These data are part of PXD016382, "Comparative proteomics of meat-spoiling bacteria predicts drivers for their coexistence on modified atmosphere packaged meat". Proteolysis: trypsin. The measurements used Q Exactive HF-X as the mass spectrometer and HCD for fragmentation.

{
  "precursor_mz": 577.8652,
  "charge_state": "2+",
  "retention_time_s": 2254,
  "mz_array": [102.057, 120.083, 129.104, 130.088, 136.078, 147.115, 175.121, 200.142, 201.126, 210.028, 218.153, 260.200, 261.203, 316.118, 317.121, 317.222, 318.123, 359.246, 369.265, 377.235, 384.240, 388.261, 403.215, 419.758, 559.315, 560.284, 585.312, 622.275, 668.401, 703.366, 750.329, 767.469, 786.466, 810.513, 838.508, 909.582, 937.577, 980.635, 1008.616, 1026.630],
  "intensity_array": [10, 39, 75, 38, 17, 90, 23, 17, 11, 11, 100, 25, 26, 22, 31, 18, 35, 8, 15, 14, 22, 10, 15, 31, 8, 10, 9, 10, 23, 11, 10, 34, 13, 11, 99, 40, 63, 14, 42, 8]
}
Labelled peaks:
147.115 → y1 +K
218.153 → y2 +A
317.222 → y3 +V
388.261 → y4 +A
786.466 → y8
369.265 → b3 +VLR
668.401 → b6 +PAM
767.469 → b7 +V
384.240 → b7++
838.508 → b8 +A
419.758 → b8++
937.577 → b9 +V
1008.616 → b10 +A
129.104 → y1-H2O
130.088 → y1-NH3
200.142 → y2-H2O
201.126 → y2-NH3
810.513 → a8
909.582 → a9
Candidates:
  VLRPAMVAVAK 99%
Mods: none; Monoisotopic mass: 1153.7005 Da; Precursor mass error: +13.2 ppm; Explained intensity: 68%; Precursor neutral mass: 1153.716 Da